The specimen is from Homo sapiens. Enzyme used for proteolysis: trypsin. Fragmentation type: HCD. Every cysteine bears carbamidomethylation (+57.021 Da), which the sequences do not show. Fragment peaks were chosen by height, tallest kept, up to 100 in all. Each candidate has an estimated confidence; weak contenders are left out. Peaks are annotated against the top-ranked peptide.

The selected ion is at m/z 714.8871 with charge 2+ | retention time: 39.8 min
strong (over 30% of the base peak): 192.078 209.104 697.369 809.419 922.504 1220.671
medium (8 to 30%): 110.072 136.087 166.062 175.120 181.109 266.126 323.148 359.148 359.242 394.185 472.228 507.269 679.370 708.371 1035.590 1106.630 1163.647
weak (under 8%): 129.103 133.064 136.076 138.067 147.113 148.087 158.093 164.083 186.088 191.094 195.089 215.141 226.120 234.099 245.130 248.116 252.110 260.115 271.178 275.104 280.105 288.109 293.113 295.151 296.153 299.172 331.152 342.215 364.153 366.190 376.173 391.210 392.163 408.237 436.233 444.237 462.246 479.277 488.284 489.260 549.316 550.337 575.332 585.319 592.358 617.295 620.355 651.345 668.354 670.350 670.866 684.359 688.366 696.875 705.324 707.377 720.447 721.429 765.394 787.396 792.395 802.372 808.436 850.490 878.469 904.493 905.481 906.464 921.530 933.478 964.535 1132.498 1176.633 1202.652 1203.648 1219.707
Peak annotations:
y1 +R 175.120
y3 +AL 359.242
y4 +Q(deam) 488.284
y5 +Y 651.345
y6 +G 708.371
y7 +T 809.419
y8 +L 922.504
y9 +L 1035.590
y10 +A 1106.630
y11 +G 1163.647
y12 +G 1220.671
y13++ +H 679.370
b2 +AH 209.104
b3 +G 266.126
b4 +G 323.148
b5 +A 394.185
b6 +L 507.269
b7 +L 620.355
y1-NH3 158.093
y2-NH3 271.178
y3-NH3 342.215
y7-NH3 792.395
y8-H2O 904.493
y8-NH3 905.481
y12-H2O 1202.652
y12-NH3 1203.648
b2-H2O 191.094
b3-H2O 248.116
b5-H2O 376.173
b6-H2O 489.260
b10-H2O++ 462.246
a2 181.109
a4 295.151
a5 366.190
a6 479.277
a7 592.358
GGA internal 186.088
HG internal 195.089
LT internal 215.141
HGG internal 252.110
YQ(deam) internal 293.113
GGAL internal 299.172
YQ(deam)A internal 364.153
immonium H 110.072
immonium Y 136.076
Leading candidate: AHGGALLTGYQ(deam)ALR, 99%
Mods: deamidation on Q11
Precursor error: +5.3 ppm
Explained intensity: 69%
Taxon: Homo sapiens
Observed mass: 1427.760 Da